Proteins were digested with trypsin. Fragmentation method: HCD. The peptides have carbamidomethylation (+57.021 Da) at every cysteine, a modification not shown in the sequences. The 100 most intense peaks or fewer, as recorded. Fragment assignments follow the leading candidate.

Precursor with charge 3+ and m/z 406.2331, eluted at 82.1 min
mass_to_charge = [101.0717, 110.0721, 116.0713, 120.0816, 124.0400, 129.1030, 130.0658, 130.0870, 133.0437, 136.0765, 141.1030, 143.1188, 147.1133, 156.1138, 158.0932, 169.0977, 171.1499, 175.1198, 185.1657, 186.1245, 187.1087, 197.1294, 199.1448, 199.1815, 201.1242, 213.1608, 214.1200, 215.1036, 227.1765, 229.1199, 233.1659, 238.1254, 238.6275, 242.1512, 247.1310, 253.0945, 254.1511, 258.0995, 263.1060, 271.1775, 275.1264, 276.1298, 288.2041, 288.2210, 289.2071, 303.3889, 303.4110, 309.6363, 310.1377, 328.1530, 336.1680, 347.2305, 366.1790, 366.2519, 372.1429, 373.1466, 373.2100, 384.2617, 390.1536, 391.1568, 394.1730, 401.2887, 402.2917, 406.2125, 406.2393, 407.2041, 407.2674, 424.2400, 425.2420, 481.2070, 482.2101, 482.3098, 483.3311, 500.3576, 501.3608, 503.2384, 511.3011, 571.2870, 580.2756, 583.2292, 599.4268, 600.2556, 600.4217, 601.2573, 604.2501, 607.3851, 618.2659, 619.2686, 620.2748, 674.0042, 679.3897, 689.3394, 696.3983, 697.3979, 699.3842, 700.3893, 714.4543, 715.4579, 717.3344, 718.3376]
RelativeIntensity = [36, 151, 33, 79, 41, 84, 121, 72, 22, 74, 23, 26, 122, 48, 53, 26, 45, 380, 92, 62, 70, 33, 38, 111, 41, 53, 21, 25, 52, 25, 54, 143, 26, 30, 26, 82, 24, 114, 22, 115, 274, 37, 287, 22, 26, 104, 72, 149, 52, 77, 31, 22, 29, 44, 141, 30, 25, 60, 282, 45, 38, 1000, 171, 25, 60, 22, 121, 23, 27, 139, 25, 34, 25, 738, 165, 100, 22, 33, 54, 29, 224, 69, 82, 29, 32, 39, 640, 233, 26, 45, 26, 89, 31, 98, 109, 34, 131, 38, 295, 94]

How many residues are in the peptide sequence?
Residues: 10.

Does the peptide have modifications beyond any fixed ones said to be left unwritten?
No reportable modification.

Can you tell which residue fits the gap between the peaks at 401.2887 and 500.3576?
With a residue mass of 99.0684, valine (V) matches the gap of 99.0689.

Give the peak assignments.
* 175.1198 = y1 +R
* 288.2041 = y2 +I
* 401.2887 = y3 +L
* 500.3576 = y4 +V
* 599.4268 = y5 +V
* 714.4543 = y6 +D
* 275.1264 = b2 +HH
* 390.1536 = b3 +D
* 503.2384 = b4 +I
* 618.2659 = b5 +D
* 309.6363 = b5²⁺
* 717.3344 = b6 +V
* 158.0932 = y1-NH3
* 271.1775 = y2-NH3
* 384.2617 = y3-NH3
* 483.3311 = y4-NH3
* 372.1429 = b3-H2O
* 600.2556 = b5-H2O
* 247.1310 = a2
* 689.3394 = a6
* 171.1499 = VV-CO internal
* 185.1657 = VL-CO internal
* 187.1087 = DV-CO internal
* 199.1448 = VV internal
* 199.1815 = LI-CO internal
* 201.1242 = DI-CO internal
* 213.1608 = VL internal
* 215.1036 = DV internal
* 227.1765 = LI internal
* 229.1199 = DI internal
* 253.0945 = HD internal
* 366.1790 = HDI internal
* 481.2070 = HDID internal
* 110.0721 = Imm-H
* 276.1298 = b2 13C
* 289.2071 = y2 13C
* 310.1377 = b5²⁺ 13C
* 373.1466 = b3-H2O 13C
* 391.1568 = b3 13C
* 402.2917 = y3 13C
* 482.2101 = HDID internal 13C
* 501.3608 = y4 13C
* 601.2573 = b5-H2O 13C
* 619.2686 = b5 13C
* 620.2748 = b5 13C2
* 715.4579 = y6 13C
* 718.3376 = b6 13C

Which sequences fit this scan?
1. HHDIDVVLIR | 99%

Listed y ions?
y1, y2, y3, y4, y5 and y6.

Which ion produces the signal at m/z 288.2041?
At m/z 288.2041: y2, corresponding to the last 2 residues (IR), charge 1+.

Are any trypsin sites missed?
Missed sites: 0.

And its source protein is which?
Isocitrate dehydrogenase (NAD(+)) 3 non-catalytic subunit gamma, isoform A (Idh3g, Q8MT18), residues 161 to 170.